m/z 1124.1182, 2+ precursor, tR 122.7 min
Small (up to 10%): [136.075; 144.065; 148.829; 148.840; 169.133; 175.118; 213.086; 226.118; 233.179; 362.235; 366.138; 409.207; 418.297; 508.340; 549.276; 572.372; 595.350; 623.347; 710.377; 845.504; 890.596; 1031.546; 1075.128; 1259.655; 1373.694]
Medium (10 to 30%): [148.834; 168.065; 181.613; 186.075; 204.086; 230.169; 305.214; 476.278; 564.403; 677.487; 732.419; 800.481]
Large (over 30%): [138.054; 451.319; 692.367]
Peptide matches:
1. [TMTpro]-GNFS[Phospho]PLELDNVLLK[TMTpro] 0.99
Modified residues: a TMTpro tag on the N-terminus, phosphorylation on S4 and a TMTpro tag on K14 | Theoretical neutral mass: 2246.2209 Da | Precursor error: +0.4 ppm | Intensity explained: 33% | Cleavages seen: 7 of 13 | Protein's organism: Homo sapiens | Order not shown by the fragments: S4-D9, N10-V11
Ion assignments: [(451.319, "y1"), (564.403, "y2"), (677.487, "y3"), (890.596, "y5"), (362.235, "b1"), (476.278, "b2"), (623.347, "b3"), (692.367, "b4-H3PO4"), (1031.546, "b7-H3PO4"), (1259.655, "b9-H3PO4"), (1373.694, "b10-H3PO4"), (595.350, "a3"), (1075.128, "parent-H3PO4^2"), (305.214, "tag ion")]

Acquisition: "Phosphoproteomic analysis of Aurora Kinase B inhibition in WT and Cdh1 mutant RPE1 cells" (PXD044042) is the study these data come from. The sample under study is from Homo sapiens. Sample details: strain: RPE1; material: cells; tmt mix: wild type and Cdh1 mutant, barasertib and untreated. Cleavage enzyme: trypsin. Data were collected with HCD fragmentation on Orbitrap Eclipse.